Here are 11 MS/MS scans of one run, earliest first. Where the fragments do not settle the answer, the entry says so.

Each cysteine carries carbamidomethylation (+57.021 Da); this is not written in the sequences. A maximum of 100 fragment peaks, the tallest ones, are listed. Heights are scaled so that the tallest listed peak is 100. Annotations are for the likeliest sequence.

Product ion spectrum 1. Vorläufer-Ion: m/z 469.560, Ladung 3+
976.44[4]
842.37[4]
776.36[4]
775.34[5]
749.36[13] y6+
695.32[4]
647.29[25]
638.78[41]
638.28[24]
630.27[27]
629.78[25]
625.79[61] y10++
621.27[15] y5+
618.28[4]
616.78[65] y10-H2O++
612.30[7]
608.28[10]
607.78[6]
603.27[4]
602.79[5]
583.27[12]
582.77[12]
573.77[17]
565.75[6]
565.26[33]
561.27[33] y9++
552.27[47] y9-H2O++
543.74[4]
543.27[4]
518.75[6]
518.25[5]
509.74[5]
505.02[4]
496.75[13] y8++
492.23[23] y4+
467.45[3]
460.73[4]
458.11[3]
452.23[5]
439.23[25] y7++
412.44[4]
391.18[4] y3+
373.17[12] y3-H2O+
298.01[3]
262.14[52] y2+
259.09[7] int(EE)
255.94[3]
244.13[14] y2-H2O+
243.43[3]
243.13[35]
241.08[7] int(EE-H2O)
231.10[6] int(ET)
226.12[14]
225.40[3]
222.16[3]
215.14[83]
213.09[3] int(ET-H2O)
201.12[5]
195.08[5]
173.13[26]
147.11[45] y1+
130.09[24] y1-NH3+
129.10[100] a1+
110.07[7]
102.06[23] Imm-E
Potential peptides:
- (+43.01)-IEEDKKETEDK (99%)

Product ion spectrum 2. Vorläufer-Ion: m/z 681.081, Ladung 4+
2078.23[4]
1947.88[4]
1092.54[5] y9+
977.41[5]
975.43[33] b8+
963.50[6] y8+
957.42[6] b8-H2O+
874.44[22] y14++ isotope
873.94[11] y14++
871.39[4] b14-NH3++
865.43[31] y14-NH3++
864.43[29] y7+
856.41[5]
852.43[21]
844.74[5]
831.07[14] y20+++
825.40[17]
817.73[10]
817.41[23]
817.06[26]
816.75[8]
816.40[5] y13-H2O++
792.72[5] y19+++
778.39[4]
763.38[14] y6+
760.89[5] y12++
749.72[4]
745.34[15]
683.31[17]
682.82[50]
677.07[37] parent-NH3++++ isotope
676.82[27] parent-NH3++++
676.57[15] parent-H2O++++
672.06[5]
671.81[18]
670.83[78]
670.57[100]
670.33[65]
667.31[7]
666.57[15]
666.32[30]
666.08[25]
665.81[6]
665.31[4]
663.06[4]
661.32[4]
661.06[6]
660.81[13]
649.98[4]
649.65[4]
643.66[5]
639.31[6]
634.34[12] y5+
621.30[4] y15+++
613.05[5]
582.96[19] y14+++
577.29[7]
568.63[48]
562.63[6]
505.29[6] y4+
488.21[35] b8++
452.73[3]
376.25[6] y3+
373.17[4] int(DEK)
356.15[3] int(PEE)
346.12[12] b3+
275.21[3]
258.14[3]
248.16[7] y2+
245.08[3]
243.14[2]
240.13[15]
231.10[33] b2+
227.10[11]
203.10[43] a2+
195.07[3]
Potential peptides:
- TEDEKEKDPEEK(+43.01)KEVTEEEKTK (65%)
- TEDEKEKDPEEKK(+43.01)EVTEEEKTK (30%)
Too few site-determining ions to place the modification firmly.

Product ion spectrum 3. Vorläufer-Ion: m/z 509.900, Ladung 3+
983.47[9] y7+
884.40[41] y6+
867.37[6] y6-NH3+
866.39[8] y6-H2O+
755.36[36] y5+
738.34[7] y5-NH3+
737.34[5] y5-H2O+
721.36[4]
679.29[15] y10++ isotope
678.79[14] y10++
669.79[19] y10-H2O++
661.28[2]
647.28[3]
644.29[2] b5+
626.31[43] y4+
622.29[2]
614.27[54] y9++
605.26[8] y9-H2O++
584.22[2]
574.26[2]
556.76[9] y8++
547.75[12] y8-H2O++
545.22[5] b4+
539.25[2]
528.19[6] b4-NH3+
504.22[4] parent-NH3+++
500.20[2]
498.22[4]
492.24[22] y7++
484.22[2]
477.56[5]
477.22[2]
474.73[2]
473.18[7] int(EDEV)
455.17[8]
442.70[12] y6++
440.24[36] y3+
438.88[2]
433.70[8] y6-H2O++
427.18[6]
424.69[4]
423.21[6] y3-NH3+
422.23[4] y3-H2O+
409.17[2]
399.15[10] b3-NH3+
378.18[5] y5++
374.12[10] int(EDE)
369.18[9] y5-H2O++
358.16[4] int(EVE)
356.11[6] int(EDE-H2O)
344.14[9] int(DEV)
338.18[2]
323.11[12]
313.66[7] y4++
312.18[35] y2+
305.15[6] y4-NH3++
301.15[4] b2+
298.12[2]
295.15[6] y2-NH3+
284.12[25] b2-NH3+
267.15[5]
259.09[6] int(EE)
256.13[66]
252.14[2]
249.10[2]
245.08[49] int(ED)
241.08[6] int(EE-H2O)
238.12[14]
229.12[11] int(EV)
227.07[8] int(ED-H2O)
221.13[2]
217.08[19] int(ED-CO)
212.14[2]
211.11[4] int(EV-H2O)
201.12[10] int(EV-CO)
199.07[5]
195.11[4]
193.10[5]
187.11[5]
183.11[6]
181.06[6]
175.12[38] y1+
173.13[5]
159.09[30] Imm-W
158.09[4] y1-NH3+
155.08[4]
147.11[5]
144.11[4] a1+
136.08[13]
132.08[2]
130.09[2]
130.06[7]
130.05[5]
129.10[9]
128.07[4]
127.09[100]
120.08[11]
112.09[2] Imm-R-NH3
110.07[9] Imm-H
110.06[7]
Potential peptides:
- (+43.01)-KEDEVEEWQHR (99%)

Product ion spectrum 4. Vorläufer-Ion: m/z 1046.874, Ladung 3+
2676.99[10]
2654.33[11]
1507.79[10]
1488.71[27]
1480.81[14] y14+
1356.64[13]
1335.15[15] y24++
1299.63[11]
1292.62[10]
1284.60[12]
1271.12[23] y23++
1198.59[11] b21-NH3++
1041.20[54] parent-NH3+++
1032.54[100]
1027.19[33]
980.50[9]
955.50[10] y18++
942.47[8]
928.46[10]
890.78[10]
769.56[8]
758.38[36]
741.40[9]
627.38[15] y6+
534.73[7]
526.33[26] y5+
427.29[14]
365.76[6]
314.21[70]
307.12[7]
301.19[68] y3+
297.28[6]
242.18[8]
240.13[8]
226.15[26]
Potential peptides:
- (+43.01)-TVIIKEEEEDTAEKPGKEEDVVTPKPGK (80%)
- TVIIK(+43.01)EEEEDTAEKPGKEEDVVTPKPGK (5%)
Too few site-determining ions to place the modification firmly.

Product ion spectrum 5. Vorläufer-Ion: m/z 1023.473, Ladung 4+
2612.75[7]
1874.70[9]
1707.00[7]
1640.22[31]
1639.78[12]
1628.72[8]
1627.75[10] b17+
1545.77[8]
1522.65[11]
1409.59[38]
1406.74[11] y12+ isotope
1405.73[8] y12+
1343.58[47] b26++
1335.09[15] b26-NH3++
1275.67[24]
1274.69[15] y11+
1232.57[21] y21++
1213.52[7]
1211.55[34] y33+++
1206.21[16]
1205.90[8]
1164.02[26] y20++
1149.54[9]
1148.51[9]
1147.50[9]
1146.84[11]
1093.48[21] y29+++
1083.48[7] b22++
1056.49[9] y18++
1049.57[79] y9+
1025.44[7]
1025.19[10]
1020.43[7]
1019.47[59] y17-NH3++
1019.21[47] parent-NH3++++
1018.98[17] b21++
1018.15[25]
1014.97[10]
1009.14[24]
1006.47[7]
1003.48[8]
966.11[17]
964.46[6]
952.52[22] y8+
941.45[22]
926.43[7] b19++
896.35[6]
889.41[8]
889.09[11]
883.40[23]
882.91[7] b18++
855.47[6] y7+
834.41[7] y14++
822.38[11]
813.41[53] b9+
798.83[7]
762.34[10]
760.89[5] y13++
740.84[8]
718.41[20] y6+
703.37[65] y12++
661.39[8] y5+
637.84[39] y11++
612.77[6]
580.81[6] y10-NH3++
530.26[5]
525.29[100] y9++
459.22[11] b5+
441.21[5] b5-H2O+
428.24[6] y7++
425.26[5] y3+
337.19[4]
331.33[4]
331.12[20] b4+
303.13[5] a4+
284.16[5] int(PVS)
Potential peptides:
- GSGEKPVSAPGDDTESLHSQGEEEFDMPQPPHGHVLHR (99%)

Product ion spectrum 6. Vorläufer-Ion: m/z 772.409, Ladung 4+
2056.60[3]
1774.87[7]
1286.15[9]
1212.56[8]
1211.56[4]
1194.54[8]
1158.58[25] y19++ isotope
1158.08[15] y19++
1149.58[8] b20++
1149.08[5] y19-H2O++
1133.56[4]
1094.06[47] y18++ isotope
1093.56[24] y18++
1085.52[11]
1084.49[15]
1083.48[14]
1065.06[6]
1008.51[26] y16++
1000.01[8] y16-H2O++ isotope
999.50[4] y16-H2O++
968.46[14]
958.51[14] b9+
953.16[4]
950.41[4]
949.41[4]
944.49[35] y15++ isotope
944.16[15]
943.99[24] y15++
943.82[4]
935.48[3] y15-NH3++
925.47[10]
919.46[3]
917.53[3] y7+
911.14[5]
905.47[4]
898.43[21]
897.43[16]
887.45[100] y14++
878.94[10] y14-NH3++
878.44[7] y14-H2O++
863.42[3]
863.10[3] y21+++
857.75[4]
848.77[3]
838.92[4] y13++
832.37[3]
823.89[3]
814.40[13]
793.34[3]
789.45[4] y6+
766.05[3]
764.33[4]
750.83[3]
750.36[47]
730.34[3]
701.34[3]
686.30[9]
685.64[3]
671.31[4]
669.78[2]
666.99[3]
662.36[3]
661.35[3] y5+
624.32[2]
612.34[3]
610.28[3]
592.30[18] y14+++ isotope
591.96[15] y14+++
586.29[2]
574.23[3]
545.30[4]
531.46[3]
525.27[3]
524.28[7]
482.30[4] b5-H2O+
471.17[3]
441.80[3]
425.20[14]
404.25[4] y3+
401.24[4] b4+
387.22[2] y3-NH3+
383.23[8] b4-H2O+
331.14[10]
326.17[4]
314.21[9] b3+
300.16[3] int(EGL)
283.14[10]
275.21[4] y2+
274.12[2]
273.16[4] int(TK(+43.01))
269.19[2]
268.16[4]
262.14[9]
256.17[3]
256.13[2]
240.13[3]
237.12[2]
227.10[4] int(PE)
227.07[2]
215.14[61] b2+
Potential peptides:
- TLVSVTK(+43.01)EGLELPEDEEEKKKQEEKK (99%)

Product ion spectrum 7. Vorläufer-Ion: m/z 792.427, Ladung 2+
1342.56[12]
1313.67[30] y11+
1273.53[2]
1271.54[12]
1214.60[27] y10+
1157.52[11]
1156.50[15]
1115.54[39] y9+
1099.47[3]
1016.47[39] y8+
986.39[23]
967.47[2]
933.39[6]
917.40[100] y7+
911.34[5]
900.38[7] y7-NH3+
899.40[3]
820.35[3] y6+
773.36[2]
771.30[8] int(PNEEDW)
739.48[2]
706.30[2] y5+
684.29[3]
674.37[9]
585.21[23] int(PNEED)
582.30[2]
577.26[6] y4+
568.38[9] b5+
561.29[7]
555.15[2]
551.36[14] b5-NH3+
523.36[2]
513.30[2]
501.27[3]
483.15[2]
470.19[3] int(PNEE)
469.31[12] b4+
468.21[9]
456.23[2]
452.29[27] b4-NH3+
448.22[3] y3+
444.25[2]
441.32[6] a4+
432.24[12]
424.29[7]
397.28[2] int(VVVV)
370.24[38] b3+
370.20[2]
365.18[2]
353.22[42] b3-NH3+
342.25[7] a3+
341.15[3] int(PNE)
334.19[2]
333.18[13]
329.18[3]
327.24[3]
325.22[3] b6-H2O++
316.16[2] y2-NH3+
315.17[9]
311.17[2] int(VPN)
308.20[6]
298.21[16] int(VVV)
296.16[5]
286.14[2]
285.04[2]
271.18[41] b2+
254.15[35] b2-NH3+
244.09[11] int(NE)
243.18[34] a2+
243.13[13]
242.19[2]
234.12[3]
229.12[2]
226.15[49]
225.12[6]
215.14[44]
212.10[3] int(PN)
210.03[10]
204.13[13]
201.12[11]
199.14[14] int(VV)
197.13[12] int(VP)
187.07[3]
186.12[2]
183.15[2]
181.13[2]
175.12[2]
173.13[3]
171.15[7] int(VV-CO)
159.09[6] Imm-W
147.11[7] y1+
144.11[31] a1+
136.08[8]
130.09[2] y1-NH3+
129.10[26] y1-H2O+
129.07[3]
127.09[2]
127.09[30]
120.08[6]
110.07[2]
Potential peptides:
- K(+43.01)VVVVVPNEEDWK (80%)
- (+43.01)-KVVVVVPNEEDWK (20%)
Too few site-determining ions to place the modification firmly.

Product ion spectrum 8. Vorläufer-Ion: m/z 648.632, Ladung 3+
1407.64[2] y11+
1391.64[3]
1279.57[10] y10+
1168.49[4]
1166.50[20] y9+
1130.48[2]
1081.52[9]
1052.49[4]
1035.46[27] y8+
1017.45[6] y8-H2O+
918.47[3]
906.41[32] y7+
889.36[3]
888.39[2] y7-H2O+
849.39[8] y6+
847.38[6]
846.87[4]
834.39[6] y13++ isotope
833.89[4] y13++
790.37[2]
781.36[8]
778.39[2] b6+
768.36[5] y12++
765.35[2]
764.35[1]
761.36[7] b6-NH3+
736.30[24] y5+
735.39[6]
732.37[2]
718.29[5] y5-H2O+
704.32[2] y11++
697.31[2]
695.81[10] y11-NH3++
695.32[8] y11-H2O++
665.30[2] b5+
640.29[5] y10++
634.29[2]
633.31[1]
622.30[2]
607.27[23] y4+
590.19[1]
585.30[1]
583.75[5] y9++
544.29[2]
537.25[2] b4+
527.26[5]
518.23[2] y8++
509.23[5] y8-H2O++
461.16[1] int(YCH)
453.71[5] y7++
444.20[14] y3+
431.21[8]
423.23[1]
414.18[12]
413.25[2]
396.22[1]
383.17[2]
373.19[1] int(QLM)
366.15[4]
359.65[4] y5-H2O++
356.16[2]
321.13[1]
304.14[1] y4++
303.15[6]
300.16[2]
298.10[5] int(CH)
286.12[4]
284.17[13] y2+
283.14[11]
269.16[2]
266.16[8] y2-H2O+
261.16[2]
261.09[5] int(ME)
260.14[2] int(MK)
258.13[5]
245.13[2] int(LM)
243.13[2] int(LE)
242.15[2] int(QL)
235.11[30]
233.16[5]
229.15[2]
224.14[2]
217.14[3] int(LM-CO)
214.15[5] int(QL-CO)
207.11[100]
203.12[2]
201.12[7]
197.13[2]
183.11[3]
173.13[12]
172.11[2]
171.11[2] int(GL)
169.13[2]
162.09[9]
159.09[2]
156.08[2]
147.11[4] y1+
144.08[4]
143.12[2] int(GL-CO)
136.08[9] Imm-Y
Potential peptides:
- (+43.01)-SFMKQLMEGLEYCHK (99%)

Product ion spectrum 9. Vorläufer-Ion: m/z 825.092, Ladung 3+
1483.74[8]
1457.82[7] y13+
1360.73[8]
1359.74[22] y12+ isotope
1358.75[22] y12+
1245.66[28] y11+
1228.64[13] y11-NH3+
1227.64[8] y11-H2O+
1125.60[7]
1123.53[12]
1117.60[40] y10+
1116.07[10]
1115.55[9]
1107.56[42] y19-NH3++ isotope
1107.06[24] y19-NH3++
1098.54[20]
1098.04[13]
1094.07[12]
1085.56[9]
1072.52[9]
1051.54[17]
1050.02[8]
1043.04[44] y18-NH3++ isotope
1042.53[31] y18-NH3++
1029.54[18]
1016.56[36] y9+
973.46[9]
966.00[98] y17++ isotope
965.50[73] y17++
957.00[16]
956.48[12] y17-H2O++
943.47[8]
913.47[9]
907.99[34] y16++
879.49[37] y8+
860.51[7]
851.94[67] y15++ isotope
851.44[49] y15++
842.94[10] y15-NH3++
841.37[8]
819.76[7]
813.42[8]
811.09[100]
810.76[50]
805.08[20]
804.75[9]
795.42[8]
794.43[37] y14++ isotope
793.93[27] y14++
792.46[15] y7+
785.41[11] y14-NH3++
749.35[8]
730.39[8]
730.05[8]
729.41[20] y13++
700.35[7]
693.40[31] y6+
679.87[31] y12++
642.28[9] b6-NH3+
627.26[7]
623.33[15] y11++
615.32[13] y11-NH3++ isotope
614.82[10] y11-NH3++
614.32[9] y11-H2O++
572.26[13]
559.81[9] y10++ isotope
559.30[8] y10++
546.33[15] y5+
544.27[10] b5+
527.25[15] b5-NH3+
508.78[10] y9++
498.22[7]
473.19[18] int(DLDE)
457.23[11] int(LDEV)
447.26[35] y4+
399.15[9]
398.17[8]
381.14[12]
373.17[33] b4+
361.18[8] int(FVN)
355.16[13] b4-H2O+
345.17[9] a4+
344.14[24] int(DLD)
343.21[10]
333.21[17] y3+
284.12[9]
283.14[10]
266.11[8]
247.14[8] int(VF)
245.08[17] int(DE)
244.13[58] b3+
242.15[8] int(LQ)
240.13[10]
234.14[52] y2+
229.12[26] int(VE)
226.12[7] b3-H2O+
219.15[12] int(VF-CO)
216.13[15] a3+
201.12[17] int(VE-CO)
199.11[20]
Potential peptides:
- SGVEK(+43.01)DLDEVLQTHSVFVNVSK (80%)
- (+43.01)-SGVEKDLDEVLQTHSVFVNVSK (15%)
Too few site-determining ions to place the modification firmly.

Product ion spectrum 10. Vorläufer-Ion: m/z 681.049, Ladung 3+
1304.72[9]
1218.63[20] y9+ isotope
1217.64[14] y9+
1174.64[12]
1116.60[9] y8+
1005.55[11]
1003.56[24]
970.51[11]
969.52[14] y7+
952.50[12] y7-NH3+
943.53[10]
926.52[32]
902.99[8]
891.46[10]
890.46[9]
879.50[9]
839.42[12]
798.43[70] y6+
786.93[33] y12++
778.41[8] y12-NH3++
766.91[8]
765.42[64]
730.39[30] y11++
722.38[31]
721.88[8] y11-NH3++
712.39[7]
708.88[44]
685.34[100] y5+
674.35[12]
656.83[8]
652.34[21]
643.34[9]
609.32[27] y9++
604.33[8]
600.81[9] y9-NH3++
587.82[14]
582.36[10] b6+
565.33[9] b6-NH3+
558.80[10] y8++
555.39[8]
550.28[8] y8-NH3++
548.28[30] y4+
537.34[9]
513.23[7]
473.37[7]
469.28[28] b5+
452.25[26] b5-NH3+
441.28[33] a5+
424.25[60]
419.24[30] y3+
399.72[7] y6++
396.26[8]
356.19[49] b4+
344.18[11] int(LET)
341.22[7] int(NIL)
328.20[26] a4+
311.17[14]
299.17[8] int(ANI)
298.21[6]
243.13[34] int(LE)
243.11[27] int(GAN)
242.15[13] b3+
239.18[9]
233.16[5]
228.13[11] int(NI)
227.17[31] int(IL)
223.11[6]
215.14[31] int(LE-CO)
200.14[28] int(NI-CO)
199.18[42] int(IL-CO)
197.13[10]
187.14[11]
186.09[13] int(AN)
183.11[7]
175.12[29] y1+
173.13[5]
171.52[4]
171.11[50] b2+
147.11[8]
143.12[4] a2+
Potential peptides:
- LGANILLETFK(+43.01)IHEMIR (99%)

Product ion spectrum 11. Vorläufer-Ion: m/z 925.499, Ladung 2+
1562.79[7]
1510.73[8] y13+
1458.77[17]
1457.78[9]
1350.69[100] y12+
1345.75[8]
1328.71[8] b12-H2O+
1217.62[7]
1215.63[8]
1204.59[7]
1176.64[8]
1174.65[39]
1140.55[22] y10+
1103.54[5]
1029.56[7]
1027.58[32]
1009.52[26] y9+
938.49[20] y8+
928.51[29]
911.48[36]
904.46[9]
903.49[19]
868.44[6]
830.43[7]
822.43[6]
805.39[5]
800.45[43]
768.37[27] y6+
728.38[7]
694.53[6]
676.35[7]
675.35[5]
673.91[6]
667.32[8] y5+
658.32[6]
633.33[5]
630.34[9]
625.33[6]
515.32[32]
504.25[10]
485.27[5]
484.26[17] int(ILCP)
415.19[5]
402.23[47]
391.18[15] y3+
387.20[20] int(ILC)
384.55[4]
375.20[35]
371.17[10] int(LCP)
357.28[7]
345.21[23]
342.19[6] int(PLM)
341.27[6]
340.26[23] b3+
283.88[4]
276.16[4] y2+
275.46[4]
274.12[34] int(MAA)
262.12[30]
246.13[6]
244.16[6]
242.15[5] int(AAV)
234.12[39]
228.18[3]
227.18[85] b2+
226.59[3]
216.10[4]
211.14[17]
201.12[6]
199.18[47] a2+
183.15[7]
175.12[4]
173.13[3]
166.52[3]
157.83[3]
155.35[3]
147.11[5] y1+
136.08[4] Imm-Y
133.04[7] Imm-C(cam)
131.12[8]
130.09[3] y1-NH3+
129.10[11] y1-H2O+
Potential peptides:
- LILCPLMAAVTYIDEK (99%)

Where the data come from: The sample was obtained from Homo sapiens. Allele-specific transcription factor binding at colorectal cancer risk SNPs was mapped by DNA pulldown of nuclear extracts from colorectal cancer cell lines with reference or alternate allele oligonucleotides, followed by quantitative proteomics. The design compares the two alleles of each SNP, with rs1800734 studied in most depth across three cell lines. Conditions of this sample: strain: LoVo. Proteins were proteolysed with trypsin. Fragmentation | HCD.